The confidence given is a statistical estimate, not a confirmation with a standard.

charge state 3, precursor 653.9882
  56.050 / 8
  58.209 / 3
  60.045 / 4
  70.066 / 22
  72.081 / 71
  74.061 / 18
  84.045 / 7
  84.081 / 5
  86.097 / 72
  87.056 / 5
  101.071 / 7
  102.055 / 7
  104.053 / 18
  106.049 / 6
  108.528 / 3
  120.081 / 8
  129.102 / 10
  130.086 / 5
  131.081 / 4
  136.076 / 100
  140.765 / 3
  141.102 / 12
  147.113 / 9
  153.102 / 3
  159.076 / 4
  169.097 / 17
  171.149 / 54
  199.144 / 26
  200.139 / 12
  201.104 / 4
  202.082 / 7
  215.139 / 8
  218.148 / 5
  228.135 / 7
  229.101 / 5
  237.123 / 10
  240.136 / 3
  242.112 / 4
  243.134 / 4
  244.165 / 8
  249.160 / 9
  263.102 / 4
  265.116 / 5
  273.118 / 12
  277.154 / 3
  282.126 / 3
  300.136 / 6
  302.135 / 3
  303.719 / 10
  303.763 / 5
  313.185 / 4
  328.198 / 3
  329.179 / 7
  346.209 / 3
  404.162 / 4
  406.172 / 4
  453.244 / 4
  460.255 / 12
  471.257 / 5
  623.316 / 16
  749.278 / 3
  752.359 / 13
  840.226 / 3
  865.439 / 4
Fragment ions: y1 +K at 147.113 | y1^2+ at 74.061 | y2 +A at 218.148 | y3 +Q at 346.209 | y4 +N at 460.255 | y5 +Y at 623.316 | y6 +E at 752.359 | y7 +L at 865.439 | b2 +VV at 199.144 | b3 +N at 313.185 | b5 +SA at 471.257 | y1-18 at 129.102 | y1-17 at 130.086 | y2-18 at 200.139 | y3-18 at 328.198 | y3-17 at 329.179 | b5-18 at 453.244 | a2 at 171.149 | internal-SA-28 at 131.081 | internal-SA at 159.076 | internal-NS at 202.082 | internal-LE-28 at 215.139 | internal-TY-28 at 237.123 | internal-LE at 243.134 | internal-YL-28 at 249.160 | internal-TY at 265.116 | internal-NSA at 273.118 | internal-YL at 277.154 | internal-NSAM at 404.162 | internal-YNQ at 406.172 | Imm-S at 60.045 | Imm-V at 72.081 | Imm-E-18 at 84.045 | Imm-K-17 at 84.081 | Imm-L/I at 86.097 | Imm-N at 87.056 | Imm-Q at 101.071 | Imm-E at 102.055 | Imm-M at 104.053 | Imm-Y at 136.076
Matches:
1. VVNSAMASATYLEYNQAK (very strong)
PTMs: none
Elemental formula: C85H134N22O29S
Monoisotopic mass: 1958.9408 Da
Matched intensity: 79%
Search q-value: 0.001
Measured neutral mass: 1958.943 Da
Termini: one end was not made by the enzyme
Residues whose order the peaks leave open: S4-A5, M6-Y11

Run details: In terms of species, the sample is from Fructobacillus tropaeoli. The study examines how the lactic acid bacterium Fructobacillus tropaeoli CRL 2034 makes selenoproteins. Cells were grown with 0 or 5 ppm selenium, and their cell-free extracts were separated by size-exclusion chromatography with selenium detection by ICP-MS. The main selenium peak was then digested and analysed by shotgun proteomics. Experimental condition: strain: CRL 2034; material: cell-free extract; medium: MRSf; time: 24 h growth; extract: size-exclusion chromatography selenium peak fraction, trypsin digest. The protein sample was treated with trypsin for digestion. Spectra were acquired by HCD fragmentation; the instrument was Q Exactive HF.